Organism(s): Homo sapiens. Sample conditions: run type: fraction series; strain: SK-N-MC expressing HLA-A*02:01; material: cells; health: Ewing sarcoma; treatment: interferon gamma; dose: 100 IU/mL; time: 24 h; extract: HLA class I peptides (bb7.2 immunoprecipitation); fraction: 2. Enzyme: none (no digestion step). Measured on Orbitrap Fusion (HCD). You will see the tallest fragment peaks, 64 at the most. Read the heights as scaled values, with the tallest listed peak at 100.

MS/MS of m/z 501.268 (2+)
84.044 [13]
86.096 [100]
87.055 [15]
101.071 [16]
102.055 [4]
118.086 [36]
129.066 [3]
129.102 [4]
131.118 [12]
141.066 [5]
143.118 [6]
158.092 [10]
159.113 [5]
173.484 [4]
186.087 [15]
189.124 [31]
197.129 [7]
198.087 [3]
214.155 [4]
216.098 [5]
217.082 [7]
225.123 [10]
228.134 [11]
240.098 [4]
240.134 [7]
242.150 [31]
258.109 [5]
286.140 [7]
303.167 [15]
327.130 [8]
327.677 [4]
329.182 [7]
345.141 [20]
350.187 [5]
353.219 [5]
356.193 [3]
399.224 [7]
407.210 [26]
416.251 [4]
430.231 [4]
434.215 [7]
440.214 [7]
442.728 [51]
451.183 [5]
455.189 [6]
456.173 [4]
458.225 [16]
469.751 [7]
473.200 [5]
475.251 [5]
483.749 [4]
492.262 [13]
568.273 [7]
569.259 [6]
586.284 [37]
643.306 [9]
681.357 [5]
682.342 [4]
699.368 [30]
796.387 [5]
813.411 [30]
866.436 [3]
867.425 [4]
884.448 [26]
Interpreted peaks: 118.086 y1 +V | 189.124 y2 +A | 303.167 y3 +N | 416.251 y4 +I | 242.150 b2 +IQ | 329.182 b3 +S | 458.225 b4 +E | 586.284 b5 +Q | 699.368 b6 +I | 813.411 b7 +N | 884.448 b8 +A | 286.140 y3-NH3 | 399.224 y4-NH3 | 225.123 b2-NH3 | 440.214 b4-H2O | 568.273 b5-H2O | 569.259 b5-NH3 | 681.357 b6-H2O | 682.342 b6-NH3 | 796.387 b7-NH3 | 866.436 b8-H2O | 867.425 b8-NH3 | 214.155 a2 | 430.231 a4 | 492.262 prec-H2O 2+ | 158.092 NA-CO internal | 186.087 NA internal | 198.087 QS-H2O internal | 216.098 QS internal | 217.082 SE internal | 228.134 IN internal | 240.098 EQ-H2O internal | 258.109 EQ internal | 327.130 QSE-H2O internal | 345.141 QSE internal | 356.193 QIN internal | 473.200 QSEQ internal | 84.044 immonium E-H2O | 86.096 immonium L/I | 87.055 immonium N | 101.071 immonium Q | 102.055 immonium E
Proposed peptide: IQSEQINAV
ID confidence: very high
Modifications: none; Molecular formula: C42H72N12O16; Intensity explained: 76%; Protein match: Superkiller complex protein 3 (SKIC3, Q6PGP7); Residues: 854-862; Protein's organism: Homo sapiens; Observed mass: 1000.521 Da